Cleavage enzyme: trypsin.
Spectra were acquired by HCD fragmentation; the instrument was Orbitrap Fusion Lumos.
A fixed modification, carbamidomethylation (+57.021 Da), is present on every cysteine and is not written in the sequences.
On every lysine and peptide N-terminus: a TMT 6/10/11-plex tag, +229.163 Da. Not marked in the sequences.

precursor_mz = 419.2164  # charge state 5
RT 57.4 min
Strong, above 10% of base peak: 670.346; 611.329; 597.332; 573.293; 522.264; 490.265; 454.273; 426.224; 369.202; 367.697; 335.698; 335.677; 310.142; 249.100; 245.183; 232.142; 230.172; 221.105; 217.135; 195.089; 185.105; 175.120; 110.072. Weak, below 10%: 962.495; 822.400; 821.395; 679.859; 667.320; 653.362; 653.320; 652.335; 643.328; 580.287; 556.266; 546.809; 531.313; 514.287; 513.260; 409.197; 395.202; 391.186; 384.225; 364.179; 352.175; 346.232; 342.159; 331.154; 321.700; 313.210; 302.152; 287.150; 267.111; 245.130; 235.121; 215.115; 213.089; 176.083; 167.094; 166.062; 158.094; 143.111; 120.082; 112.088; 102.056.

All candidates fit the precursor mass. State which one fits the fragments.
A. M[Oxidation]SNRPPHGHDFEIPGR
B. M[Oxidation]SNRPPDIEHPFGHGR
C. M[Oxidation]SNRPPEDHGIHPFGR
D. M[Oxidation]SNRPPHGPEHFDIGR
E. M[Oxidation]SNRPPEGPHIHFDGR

Answer: B (M[Oxidation]SNRPPDIEHPFGHGR).

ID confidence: 99%
Peaks accounted for:
- 175.120: y1
- 232.142: y2
- 369.202: y3
- 185.105: y3^2+
- 426.224: y4
- 573.293: y5
- 287.150: y5^2+
- 670.346: y6
- 335.677: y6^2+
- 367.697: b4^2+
- 522.264: b7^2+
- 643.328: b9^2+
- 158.094: y1-17
- 215.115: y2-17
- 352.175: y3-17
- 409.197: y4-17
- 556.266: y5-17
- 653.320: y6-17
- 514.287: b3-64
- 513.260: b7-18^2+
- 167.094: internal GH-28
- 195.089: internal GH
- 213.089: internal PD
- 217.135: internal PF-28
- 235.121: internal HP
- 245.130: internal PF
- 249.100: internal EH-18
- 267.111: internal EH
- 302.152: internal PFG
- 310.142: internal PPD
- 342.159: internal FGH
- 102.056: immonium E
- 110.072: immonium H
- 112.088: immonium R-17
- 120.082: immonium F
- 230.172: intact tag